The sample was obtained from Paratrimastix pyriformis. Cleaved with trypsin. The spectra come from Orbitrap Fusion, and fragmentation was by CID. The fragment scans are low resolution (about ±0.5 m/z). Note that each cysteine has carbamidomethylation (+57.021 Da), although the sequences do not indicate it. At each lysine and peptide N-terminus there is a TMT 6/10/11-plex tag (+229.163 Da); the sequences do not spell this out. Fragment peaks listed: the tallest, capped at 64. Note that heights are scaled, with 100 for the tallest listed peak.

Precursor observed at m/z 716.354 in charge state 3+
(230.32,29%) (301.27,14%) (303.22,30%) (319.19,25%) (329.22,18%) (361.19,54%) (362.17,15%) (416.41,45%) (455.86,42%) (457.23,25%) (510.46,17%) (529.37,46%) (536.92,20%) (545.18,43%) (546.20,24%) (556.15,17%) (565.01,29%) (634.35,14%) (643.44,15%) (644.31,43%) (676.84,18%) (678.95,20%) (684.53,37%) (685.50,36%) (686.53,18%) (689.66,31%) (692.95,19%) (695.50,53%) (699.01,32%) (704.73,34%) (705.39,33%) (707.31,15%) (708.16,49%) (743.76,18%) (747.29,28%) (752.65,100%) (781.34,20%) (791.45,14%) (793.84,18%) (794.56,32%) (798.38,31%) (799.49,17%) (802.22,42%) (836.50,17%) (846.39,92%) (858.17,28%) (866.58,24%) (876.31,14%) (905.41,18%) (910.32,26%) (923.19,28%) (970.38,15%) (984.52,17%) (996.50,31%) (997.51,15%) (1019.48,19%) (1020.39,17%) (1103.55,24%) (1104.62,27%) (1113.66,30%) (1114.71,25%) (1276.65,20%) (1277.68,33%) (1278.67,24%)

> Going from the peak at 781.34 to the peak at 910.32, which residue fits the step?
Delta = 128.98; match: glutamate (E) (residue mass 129.04).

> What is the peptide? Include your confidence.
MPPPEEFANNM[Oxidation]VEIQR
Conf.: confident
Close rivals: none in contention

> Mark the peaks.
{"y2": 303.22, "y3": 416.41, "y4": 545.18, "y5": 644.31, "y6": 791.45, "y7": 905.41, "y8": 1019.48, "y8^2+": 510.46, "b1": 361.19, "b5": 781.34, "b6": 910.32, "b8^2+": 565.01, "b10^2+": 678.95, "b11^2+": 752.65, "b12^2+": 802.22, "b13^2+": 866.58, "b14^2+": 923.19, "y9-H2O^2+": 536.92, "y14-H2O^2+": 836.50, "b4-H2O": 634.35, "b1 13C": 362.17}

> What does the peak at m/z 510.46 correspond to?
The peak at m/z 510.46 comes from y8^2+, that is, the last 8 residues (NNMVEIQR), charge 2+.

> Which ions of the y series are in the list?
y2, y3, y4, y5, y6, y7 and y8.

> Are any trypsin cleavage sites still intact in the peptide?
No site was missed.

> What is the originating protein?
E3 ubiquitin-protein ligase HERC2 (PAPYR_6903, A0ABQ8UH86), residues 4137 to 4152.